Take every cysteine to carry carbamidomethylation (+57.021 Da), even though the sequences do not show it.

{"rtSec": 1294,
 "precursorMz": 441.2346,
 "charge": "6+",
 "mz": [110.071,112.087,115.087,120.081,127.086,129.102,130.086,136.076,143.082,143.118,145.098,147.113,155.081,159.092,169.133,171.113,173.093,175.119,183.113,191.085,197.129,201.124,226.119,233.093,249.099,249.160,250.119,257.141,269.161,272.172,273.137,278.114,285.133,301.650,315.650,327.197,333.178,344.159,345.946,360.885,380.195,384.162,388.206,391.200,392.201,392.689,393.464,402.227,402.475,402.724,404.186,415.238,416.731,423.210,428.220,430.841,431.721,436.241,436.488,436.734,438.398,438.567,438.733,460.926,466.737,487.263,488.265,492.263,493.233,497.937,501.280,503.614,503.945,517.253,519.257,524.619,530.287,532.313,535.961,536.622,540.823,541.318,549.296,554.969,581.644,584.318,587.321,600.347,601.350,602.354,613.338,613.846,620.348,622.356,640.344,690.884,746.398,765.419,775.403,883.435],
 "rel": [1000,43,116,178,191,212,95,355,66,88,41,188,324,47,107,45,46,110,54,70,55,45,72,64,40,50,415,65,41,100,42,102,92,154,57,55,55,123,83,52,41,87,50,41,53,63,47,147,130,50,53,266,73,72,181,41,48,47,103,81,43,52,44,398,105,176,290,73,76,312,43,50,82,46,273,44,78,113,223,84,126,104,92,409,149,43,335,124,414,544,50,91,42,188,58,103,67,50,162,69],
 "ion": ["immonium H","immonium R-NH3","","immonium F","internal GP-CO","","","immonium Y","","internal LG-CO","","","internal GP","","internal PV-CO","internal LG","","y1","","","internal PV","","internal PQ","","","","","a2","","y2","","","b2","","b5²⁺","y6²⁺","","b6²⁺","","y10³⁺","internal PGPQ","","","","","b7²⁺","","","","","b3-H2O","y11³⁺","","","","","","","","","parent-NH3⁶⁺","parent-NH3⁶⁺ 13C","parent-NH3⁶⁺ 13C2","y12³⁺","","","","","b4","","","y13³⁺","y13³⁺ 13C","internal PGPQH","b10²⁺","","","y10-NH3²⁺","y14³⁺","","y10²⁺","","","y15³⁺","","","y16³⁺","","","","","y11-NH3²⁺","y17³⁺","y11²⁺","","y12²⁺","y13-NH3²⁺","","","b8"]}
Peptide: HFHAHGPVPGPQHYTLGRPGRAPR
Estimated probability: 99%
Modified residues: none | Formula: C119H176N42O28 | Calculated mass: 2641.3639 Da | Intensity explained: 50% | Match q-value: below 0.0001 | Measured neutral mass: 2641.364 Da

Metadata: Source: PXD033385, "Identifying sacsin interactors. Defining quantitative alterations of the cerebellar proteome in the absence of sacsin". Species in the dataset: Homo sapiens and Mus musculus. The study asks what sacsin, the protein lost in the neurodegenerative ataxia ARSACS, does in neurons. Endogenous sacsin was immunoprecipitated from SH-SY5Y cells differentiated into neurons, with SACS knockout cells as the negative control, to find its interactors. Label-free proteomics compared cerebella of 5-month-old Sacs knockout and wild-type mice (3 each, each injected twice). Sample conditions: strain: C57BL/6; material: cerebellum; genotype: wild type; extract: whole tissue lysate (8 M urea); method: Orbitrap Exploris 480. Proteins were subjected to digestion with trypsin. The data were collected using HCD fragmentation.